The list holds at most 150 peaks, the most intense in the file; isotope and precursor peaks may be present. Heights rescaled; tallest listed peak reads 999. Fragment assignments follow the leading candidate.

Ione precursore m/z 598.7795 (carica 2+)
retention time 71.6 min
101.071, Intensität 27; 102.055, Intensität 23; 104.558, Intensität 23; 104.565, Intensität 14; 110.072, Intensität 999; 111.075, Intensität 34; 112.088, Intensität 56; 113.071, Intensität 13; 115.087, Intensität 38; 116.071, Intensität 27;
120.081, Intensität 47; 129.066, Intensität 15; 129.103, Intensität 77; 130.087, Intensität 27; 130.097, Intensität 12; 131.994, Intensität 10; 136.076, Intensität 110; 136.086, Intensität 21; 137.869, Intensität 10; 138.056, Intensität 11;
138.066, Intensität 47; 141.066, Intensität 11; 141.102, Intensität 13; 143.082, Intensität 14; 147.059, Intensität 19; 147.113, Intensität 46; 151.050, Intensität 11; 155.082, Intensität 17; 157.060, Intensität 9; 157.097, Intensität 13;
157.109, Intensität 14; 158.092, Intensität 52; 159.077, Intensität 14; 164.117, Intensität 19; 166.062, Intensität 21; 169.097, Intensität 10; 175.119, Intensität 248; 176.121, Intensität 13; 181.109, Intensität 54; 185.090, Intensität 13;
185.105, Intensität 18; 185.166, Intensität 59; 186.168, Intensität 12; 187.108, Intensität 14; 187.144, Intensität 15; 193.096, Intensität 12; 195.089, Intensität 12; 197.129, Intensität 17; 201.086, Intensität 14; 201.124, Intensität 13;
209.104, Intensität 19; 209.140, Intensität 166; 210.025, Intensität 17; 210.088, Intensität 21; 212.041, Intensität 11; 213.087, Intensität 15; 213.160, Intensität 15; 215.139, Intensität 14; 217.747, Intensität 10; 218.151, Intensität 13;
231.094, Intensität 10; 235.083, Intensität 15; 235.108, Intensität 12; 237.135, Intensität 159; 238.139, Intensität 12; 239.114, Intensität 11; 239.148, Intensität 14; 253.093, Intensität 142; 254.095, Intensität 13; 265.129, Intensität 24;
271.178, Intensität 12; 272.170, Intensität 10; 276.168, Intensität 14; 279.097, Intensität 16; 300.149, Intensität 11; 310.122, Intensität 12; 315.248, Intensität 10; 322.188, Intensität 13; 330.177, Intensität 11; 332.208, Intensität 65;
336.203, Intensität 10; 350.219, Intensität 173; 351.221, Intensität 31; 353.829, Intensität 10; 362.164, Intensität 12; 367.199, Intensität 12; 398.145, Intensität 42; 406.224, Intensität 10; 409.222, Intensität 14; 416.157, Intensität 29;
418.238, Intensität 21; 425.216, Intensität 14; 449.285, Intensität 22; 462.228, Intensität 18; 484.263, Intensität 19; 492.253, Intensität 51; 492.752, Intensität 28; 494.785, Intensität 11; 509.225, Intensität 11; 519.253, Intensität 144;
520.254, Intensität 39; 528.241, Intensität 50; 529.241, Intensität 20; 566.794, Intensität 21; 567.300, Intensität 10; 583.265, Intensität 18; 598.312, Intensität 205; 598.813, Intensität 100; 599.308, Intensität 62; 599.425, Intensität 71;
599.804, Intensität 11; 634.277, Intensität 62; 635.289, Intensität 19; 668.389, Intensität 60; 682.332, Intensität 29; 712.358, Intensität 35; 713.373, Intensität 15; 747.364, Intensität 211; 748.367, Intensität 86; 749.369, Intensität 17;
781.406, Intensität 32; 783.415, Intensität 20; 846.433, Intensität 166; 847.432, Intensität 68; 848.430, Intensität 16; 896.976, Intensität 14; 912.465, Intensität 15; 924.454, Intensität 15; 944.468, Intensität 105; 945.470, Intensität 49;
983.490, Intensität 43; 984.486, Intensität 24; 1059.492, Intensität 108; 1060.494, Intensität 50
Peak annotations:
110.07,imm(H)
175.12,y1
253.09,b2
136.08,imm(Y)
1059.49,y8
944.47,y7
112.09,imm(R-NH3)
158.09,y1-NH3
1060.49,y8 iso1
945.47,y7 iso1
398.15,b3-H2O
111.08,imm(H) iso1
781.41,y6
682.33,y5
416.16,b3
583.27,y4
279.10,internal DY
235.08,b2-H2O
157.11,y1-H2O
409.22,y3
254.10,b2 iso1
176.12,y1 iso1
235.11,internal YA
Sequence: HDYVVC[+71.0371]YAR
Estimated confidence: highly likely
Molecular formula: C53H77N15O15S | Calculated monoisotopic mass: 1195.5444 Da | Error: +0.0 ppm | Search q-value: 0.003 | From protein: site-specific DNA-methyltransferase (adenine-specific) (BB0912, A0A0H3LJK0) | Position in protein: 240-248 | Precursor neutral mass: 1195.544 Da | Stretches of unproven order: Y7-A8

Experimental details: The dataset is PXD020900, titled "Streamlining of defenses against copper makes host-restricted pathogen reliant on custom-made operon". organism=Bordetella bronchiseptica. Sample details: material: cells; medium: Stainer-Scholte medium. Peptides were generated by digestion with trypsin. The mass spectrometer was Q Exactive.